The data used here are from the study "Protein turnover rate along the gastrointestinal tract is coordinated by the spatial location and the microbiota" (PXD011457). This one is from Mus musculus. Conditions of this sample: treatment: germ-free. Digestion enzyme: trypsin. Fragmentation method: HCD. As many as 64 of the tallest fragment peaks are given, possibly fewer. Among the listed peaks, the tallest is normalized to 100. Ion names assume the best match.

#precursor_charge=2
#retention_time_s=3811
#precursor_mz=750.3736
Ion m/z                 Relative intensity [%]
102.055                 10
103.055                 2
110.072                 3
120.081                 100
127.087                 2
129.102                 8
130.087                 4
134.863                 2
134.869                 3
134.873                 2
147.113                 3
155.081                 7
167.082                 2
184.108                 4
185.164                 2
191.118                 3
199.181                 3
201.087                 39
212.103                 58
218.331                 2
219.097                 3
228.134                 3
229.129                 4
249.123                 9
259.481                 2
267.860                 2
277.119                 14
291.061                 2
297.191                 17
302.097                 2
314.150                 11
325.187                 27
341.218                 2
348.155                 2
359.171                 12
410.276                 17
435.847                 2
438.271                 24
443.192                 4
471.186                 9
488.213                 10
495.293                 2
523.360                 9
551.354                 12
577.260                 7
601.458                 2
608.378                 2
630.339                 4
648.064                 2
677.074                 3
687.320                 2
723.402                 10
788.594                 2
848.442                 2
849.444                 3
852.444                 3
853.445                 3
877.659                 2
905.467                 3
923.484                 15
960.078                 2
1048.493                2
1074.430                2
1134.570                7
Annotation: 102.055 E immonium, 120.081 F immonium, 127.087 a(2), 155.081 b(2), 184.108 a(3), 201.087 y(2)-H2O, 212.103 b(3), 219.097 y(2), 228.134 internal-GGL, 249.123 internal-FE-CO, 277.119 internal-FE, 297.191 a(4), 302.097 internal-GDE, 325.187 b(4), 341.218 internal-GGLL, 348.155 y(3)-H2O, 359.171 internal-PNF, 410.276 a(5), 438.271 b(5), 488.213 internal-PNFE, 523.360 a(6), 551.354 b(6), 577.260 y(5), 608.378 b(7), 723.402 b(8), 852.444 b(9), 853.445 b(9) isotope, 905.467 b(10)-H2O, 923.484 b(10), 1134.570 b(12)
Peptide candidates:
1. PGGLLLGDEAPNFEA (prob. 99%)
Modifications: none
Molecular formula: C67H102N16O23
Monoisotopic mass: 1498.7304 Da
Matched intensity: 80%
Cleavages seen: 11 of 14
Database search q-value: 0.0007
Source protein: Peroxiredoxin-6 (Prdx6, O08709)
Residues: 2-16
Protein's organism: Mus musculus
Measured neutral mass: 1498.733 Da
Termini: one end was not made by the enzyme